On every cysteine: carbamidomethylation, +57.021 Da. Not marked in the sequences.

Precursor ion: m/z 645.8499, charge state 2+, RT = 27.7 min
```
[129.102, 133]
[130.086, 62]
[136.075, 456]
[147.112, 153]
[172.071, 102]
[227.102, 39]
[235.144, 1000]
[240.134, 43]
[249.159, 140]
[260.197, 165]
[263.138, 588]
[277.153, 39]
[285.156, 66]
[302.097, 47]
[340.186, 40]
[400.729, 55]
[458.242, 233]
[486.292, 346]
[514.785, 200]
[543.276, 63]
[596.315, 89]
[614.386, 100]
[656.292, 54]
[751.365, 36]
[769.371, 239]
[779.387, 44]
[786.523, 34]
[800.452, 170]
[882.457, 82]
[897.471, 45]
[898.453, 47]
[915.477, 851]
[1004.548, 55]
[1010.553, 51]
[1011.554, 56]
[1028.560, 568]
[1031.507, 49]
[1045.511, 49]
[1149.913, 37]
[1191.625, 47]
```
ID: VYLN(deam)GEKPEIK [high]
Elemental formula: C59H95N13O19
Error: -1.1 ppm
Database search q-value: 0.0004
Protein: NADH-quinone oxidoreductase subunit C (nuoC, A5FKI8)
Fragment assignments:
147.112 → y1
260.197 → y2
486.292 → y4
614.386 → y5
800.452 → y7
400.729 → y7++
915.477 → y8
458.242 → y8++
1028.560 → y9
514.785 → y9++
1191.625 → y10
596.315 → y10++
263.138 → b2
1031.507 → b9
129.102 → y1-H2O
130.086 → y1-NH3
897.471 → y8-H2O
898.453 → y8-NH3
1010.553 → y9-H2O
235.144 → a2
227.102 → int. PE
249.159 → int. YL-CO
277.153 → int. YL
302.097 → int. N(deam)GE
340.186 → int. PEI
136.075 → imm(Y)
1011.554 → y9-H2O iso1

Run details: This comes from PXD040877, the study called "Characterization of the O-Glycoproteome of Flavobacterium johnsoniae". The origin of the sample is Flavobacterium johnsoniae UW101. Proteins were proteolysed with trypsin. Instrument used: Orbitrap Fusion Lumos.